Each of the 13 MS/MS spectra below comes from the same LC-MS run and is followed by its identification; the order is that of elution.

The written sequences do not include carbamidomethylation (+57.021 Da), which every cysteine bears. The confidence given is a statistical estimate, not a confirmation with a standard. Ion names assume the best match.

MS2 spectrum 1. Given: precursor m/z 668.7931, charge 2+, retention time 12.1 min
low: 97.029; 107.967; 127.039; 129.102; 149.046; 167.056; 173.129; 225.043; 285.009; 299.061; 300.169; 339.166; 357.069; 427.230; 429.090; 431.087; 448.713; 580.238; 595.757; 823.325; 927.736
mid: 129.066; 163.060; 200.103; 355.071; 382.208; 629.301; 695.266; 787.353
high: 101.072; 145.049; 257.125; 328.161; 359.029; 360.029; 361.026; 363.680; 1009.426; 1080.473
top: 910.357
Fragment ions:
y5	580.238
y6	695.266
y7	823.325
y8	910.357
y9	1009.426
b2	129.066
b3	257.125
b4	328.161
b5	427.230
y1-18	129.102
y11-18^2+	595.757
a2	101.072
a4	300.169
AQ internal	200.103
Putative peptide: GAQAVSQDCSGEK 0.99

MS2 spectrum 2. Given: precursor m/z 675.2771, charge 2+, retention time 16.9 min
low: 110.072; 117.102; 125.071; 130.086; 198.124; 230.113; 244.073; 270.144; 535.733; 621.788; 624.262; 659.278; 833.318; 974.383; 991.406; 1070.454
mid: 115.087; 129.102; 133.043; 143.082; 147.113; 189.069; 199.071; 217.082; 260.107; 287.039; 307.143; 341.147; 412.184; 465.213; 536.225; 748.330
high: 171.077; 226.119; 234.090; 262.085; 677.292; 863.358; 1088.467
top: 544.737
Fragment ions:
y1	147.113
y2	307.143
y4	465.213
y6	677.292
y7	748.330
y8	863.358
y9	991.406
y10	1088.467
y10^2+	544.737
b2	262.085
y1-18	129.102
y1-17	130.086
y6-18	659.278
y9-17	974.383
y10-18	1070.454
y10-18^2+	535.733
y10-17^2+	536.225
b2-18	244.073
a1	133.043
a2	234.090
PQ-28 internal	198.124
PQ internal	226.119
PQD internal	341.147
PQDA internal	412.184
PQDAPD internal	624.262
Putative peptide: CTPQDAPDGTCK 0.99

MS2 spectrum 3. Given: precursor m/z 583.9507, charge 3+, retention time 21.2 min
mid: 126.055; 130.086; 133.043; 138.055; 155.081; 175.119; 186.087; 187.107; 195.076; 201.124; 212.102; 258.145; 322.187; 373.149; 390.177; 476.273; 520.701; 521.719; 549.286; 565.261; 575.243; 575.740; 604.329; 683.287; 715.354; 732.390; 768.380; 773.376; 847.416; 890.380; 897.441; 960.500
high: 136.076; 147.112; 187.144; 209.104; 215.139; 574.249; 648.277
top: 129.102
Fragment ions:
y1	147.112
y4	476.273
y5	604.329
y6	732.390
y1-18	129.102
y1-17	130.086
y2-18	258.145
y6-17	715.354
Putative peptide: FKDEQNQQQQSLEK 0.90

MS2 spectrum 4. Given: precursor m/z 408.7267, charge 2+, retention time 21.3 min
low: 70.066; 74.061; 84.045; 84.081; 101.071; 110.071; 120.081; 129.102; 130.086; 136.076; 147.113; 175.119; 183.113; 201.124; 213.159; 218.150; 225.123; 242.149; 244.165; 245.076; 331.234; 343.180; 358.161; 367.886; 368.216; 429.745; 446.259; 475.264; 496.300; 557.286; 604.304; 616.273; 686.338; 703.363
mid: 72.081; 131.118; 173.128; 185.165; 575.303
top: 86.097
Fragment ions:
y1	147.113
y2	218.150
y3	331.234
y4	446.259
y5	575.303
y6	703.363
b2	242.149
y1-18	129.102
y1-17	130.086
y2-17	201.124
y6-17	686.338
y6-18^2+	343.180
b2-17	225.123
ED internal	245.076
EDL internal	358.161
Imm-E-18	84.045
Imm-K-17	84.081
Imm-L/I	86.097
Imm-Q	101.071
Putative peptide: LQEDLAK 0.98

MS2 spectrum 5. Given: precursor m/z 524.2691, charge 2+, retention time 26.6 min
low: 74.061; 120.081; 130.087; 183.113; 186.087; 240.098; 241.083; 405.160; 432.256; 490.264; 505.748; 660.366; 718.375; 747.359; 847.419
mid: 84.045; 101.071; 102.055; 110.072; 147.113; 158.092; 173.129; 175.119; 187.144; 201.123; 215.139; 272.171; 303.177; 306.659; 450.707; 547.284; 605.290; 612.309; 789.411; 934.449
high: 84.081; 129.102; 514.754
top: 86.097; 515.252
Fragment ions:
y1	147.113
y5	490.264
y6	605.290
y7	718.375
y8	847.419
y9	934.449
b2	201.123
y1-18	129.102
y1-17	130.087
b2-18	183.113
a2	173.129
Imm-E-18	84.045
Imm-K-17	84.081
Imm-L/I	86.097
Imm-E	102.055
Putative peptide: LSELDSAANK 0.99

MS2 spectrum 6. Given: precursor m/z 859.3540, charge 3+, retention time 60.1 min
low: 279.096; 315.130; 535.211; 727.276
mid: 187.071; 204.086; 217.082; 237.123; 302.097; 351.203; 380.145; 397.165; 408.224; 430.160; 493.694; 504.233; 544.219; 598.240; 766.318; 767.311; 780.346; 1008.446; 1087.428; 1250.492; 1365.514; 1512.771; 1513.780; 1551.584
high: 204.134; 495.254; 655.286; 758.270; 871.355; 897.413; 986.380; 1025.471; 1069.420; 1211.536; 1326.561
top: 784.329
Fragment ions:
y2	204.134
y3	351.203
y4	408.224
y5	495.254
y6	655.286
y7	784.329
y8	897.413
y9	1025.471
y11	1211.536
y12	1326.561
b3	397.165
b5	598.240
b6	758.270
b7	871.355
b8	986.380
b8^2+	493.694
b9	1087.428
b9^2+	544.219
b10	1250.492
b11	1365.514
b13	1551.584
y7-18	766.318
y9-17	1008.446
y9-18^2+	504.233
b9-18	1069.420
b9-18^2+	535.211
GE internal	187.071
DT internal	217.082
YD internal	279.096
DGE internal	302.097
GEQ internal	315.130
DTY internal	380.145
DGEQ internal	430.160
Putative peptide: CVHSNCIDTYDGEQIECSGFGK 0.99

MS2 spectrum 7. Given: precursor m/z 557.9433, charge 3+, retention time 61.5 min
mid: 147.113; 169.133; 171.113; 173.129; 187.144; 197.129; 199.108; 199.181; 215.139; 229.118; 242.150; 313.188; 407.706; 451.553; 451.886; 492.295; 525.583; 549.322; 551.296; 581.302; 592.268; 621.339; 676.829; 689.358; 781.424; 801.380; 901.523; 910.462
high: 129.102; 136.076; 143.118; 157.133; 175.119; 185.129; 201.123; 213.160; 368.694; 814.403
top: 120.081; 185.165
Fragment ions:
y1	175.119
y4	492.295
y6^2+	368.694
b2	229.118
a2	201.123
Imm-F	120.081
Putative peptide: VEDLHEVNPM[Oxidation]LGFR 0.90

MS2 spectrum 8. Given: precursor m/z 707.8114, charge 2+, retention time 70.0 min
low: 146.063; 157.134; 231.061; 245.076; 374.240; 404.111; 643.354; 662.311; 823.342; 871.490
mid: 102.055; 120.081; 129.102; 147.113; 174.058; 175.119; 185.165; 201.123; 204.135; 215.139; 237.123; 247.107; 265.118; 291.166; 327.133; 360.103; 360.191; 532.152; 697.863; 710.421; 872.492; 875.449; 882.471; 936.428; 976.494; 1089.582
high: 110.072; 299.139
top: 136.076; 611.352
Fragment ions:
y1	175.119
y5	611.352
y6	710.421
y8	882.471
b1	174.058
b3	404.111
a1	146.063
DDE internal	360.103
Imm-E	102.055
Putative peptide: [Acetyl]-MDDEGDVPPIER 0.99

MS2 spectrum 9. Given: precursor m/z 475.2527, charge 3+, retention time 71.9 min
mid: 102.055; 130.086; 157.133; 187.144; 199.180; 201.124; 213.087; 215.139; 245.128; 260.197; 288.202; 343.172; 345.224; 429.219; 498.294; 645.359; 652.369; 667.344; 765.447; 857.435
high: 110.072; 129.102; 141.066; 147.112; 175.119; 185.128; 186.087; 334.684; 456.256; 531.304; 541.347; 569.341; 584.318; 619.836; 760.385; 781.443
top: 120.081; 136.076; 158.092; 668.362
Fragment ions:
y1	175.119
y3	345.224
y4	531.304
y5	668.362
y5^2+	334.684
y6	781.443
y8^2+	498.294
y10^2+	584.318
y11^2+	619.836
b2	186.087
a2	158.092
TL-28 internal	187.144
TL internal	215.139
Imm-H	110.072
Putative peptide: NAAGDTLLHWAVR 0.99

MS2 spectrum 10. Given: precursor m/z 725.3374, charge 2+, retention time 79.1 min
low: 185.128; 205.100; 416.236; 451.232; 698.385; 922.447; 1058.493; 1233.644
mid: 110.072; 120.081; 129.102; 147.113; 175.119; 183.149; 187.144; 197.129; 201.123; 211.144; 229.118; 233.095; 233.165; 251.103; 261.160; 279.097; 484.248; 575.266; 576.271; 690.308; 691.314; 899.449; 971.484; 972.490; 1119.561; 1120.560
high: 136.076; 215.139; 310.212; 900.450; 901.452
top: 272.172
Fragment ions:
y1	175.119
y2	272.172
y4	484.248
y6	698.385
y9	1058.493
b2	279.097
a2	251.103
Imm-Y	136.076
Putative peptide: DYLDNMTIPDPR 0.99

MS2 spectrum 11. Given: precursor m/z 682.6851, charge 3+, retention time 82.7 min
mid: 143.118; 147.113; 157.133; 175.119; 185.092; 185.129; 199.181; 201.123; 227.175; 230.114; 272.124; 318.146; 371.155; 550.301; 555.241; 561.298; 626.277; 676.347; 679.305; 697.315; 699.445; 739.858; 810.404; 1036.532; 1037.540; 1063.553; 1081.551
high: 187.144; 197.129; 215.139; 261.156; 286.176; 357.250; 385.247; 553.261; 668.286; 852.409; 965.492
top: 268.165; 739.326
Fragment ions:
y1	147.113
y2	261.156
y4	553.261
y5	668.286
y6	739.326
y7	852.409
y8	965.492
y9	1036.532
b2	215.139
b3	286.176
b4	385.247
b12	1081.551
b2-18	197.129
b3-18	268.165
a2	187.144
a4	357.250
AL-28 internal	157.133
PS internal	185.092
AL internal	185.129
LL-28 internal	199.181
LL internal	227.175
PTGD internal	371.155
PSPTGD internal	555.241
y9 isotope	1037.540
Putative peptide: LTAVPSPTGDAALLADYENK 0.99

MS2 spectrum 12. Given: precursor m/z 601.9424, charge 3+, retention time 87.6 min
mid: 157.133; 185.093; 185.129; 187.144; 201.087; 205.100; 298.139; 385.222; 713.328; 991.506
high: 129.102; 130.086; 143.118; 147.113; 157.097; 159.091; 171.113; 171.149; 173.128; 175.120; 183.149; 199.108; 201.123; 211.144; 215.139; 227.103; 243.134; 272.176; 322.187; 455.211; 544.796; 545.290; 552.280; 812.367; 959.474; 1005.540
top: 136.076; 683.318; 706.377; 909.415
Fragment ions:
y1	175.120
y2	322.187
y4	552.280
y5	683.318
y6	812.367
y7	909.415
y7^2+	455.211
b2-18	185.093
Putative peptide: TTFTDLTDPEMTEFR 0.90

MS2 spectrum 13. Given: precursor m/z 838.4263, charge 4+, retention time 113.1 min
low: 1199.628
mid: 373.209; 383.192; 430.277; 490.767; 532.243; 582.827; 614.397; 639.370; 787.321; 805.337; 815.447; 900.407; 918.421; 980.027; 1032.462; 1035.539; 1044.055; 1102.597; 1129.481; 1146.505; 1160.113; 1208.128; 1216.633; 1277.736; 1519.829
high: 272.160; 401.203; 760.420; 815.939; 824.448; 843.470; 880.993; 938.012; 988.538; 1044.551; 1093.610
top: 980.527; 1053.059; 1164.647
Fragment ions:
y4	430.277
y6	614.397
y8	843.470
y9	980.527
y9^2+	490.767
y10	1093.610
y11	1164.647
y11^2+	582.827
y12	1277.736
y12^2+	639.370
y14	1519.829
y14^2+	760.420
y15^2+	824.448
y16^2+	880.993
y17^2+	938.012
y18^2+	988.538
y19^2+	1053.059
y20^2+	1102.597
y22^2+	1216.633
b3	272.160
b4	401.203
b5	532.243
b8	805.337
b9	918.421
b10	1032.462
b11	1146.505
y15-18^2+	815.447
y15-17^2+	815.939
y18-17^2+	980.027
y19-18^2+	1044.055
y19-17^2+	1044.551
y22-17^2+	1208.128
b4-18	383.192
b8-18	787.321
b9-18	900.407
b11-17	1129.481
a4	373.209
Putative peptide: SLAEMGDTLNNVETNLQNQIAIHNDAIAALR with an M+1 precursor 0.90

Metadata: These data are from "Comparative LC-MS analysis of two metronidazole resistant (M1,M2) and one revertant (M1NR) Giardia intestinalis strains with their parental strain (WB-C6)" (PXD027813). In terms of species, the sample is from Giardia lamblia ATCC 50803. Trophozoites grown to 80% confluence in TYI-S-33, PBS-washed pellets lysed in octyl glucopyranoside/6 M urea, reduced, alkylated, on-filter trypsin digest; label-free 150 min C18 reversed-phase gradient on Q Exactive Plus Orbitrap. Cleaved with trypsin. The instrument in this experiment was Q Exactive Plus; ions were fragmented by HCD.